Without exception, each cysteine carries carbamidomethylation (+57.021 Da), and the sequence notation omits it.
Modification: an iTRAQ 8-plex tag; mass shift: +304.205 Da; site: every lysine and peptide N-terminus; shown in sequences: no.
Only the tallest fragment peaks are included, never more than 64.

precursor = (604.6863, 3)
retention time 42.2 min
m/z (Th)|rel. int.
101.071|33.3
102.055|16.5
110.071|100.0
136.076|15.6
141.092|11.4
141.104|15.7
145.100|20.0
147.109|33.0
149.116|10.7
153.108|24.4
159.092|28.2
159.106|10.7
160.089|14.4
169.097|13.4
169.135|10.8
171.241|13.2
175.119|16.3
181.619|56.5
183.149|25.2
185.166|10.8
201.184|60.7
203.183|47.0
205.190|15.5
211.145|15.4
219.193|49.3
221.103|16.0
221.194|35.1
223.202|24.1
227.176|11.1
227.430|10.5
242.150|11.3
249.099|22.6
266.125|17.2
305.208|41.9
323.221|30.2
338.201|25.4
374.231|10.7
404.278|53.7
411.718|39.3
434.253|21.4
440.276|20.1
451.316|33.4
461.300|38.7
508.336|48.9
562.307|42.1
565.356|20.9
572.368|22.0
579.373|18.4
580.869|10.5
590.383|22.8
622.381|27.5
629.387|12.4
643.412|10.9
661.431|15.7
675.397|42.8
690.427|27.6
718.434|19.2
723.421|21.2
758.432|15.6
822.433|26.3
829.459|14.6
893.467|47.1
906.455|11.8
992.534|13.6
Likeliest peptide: EQLM[Oxidation]AVLQAGK (0.99)
Molecular formula: C65[13C]14H138N20[15N]2O23S | Theoretical neutral mass: 1811.0436 Da | Precursor mass error: -3.6 ppm | Residues the ladder does not order: L7-Q8
Assignments: 451.316 y1 +K; 508.336 y2 +G; 579.373 y3 +A; 434.253 b1 +E; 562.307 b2 +Q; 675.397 b3 +L; 822.433 b4 +M[Oxidation]; 893.467 b5 +A; 992.534 b6 +V; 758.432 b4-CH4SO; 101.071 Q immonium; 102.055 E immonium; 305.208 tag ion

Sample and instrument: The material is from Capra hircus. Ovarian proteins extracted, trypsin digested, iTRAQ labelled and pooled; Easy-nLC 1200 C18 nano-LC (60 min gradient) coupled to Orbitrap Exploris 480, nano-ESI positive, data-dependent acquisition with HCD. Recorded for this sample: strain: Anhui white goat; material: ovary; itraq mix: prepubertal and pubertal ovaries. The proteins had been digested by trypsin.